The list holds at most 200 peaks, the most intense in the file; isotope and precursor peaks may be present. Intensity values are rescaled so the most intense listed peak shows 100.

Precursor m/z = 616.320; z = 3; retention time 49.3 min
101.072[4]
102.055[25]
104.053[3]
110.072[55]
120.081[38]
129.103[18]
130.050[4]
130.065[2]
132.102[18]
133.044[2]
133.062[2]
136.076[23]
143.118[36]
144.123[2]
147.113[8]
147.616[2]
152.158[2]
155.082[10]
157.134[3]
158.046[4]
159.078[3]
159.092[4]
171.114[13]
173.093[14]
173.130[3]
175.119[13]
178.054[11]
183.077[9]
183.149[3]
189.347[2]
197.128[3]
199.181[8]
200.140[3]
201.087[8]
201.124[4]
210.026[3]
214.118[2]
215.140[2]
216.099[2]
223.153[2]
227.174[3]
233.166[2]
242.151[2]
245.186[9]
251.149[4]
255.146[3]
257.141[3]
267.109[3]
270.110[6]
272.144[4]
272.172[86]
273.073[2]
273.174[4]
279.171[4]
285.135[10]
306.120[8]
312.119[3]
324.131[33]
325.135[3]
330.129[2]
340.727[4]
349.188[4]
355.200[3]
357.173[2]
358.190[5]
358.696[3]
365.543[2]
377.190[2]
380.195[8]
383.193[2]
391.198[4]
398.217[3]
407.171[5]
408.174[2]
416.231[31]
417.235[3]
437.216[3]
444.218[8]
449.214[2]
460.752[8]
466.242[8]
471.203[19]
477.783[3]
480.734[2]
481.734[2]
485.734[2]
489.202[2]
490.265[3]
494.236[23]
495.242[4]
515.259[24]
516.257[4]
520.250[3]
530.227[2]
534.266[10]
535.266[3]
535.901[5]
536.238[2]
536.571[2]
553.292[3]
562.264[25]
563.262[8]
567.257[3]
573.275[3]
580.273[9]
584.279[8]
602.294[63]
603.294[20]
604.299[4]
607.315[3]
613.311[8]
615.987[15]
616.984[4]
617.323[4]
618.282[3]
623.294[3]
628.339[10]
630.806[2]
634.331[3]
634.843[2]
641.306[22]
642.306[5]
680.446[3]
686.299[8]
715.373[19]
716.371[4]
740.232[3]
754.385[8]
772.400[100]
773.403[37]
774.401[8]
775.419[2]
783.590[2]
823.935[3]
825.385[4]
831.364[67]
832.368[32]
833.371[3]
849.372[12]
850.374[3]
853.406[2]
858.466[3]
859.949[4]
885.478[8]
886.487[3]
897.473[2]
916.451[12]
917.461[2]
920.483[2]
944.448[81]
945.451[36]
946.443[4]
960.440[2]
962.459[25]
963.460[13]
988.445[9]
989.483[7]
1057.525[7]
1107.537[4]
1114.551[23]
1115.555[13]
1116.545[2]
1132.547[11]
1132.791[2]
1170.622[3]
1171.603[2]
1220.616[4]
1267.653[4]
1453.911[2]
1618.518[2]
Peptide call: EAELHPGDLLGLGEHFL
Conf.: 0.99
Mods: none
Molecular formula: C84H127N21O26
Intensity explained: 65%
Bonds covered: 12 of 16
Organism: Homo sapiens
Neutral mass: 1845.938 Da
Order not shown by the fragments: E1-A2, L4-H5, G7-D8, G13-E14
Explained peaks: a1 = 102.055, H immonium = 110.072, F immonium = 120.081, y1 = 132.102, internal-LG-CO = 143.118, internal-LG-CO M+1 = 144.123, internal-PG = 155.082, internal-LG = 171.114, a2 = 173.093, b2-H2O = 183.077, internal-LL-CO = 199.181, b2 = 201.087, internal-LL = 227.174, internal-LH = 251.149, internal-HF-CO = 257.141, internal-EH = 267.109, internal-PGD = 270.110, y2 = 279.171, internal-HF = 285.135, internal-GEH-H2O = 306.120, b3-H2O = 312.119, internal-GEH = 324.131, internal-GEH M+1 = 325.135, b3 = 330.129, y6-H2O++ = 349.188, y6++ = 358.190, y6++ M+1 = 358.696, internal-ELH = 380.195, internal-PGDL = 383.193, y3-H2O = 398.217, internal-HPGD = 407.171, internal-HPGD M+1 = 408.174, y3 = 416.231, y3 M+1 = 417.235, internal-LGEH = 437.216, internal-GEHF = 471.203, b5-H2O = 562.264, b5-H2O M+1 = 563.262, b5 = 580.273, y5-H2O = 584.279, y5 = 602.294, y5 M+1 = 603.294, y5 M+2 = 604.299, y12++ = 634.331, y6 = 715.373, y6 M+1 = 716.371, y7-H2O = 754.385, y7 = 772.400, y7 M+1 = 773.403, y7 M+2 = 774.401, y15++ = 823.935, b8-H2O = 831.364, b8-H2O M+1 = 832.368, b8-H2O M+2 = 833.371, b8 = 849.372, b8 M+1 = 850.374, y8 = 885.478, y8 M+1 = 886.487, b9-H2O = 944.448, b9-H2O M+1 = 945.451, b9 = 962.459, b9 M+1 = 963.460, b10-H2O = 1057.525, b11-H2O = 1114.551, b11-H2O M+1 = 1115.555, b11 = 1132.547, y11 = 1170.622, y12 = 1267.653

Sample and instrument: The sample material stems from Homo sapiens. Conditions of this sample: strain: HUVEC; material: endothelial cell lysate immunoprecipitate; treatment: untreated; time: 0 min; method: nanoLC-MS/MS Q Exactive, label-free DDA. Fragmentation method: HCD.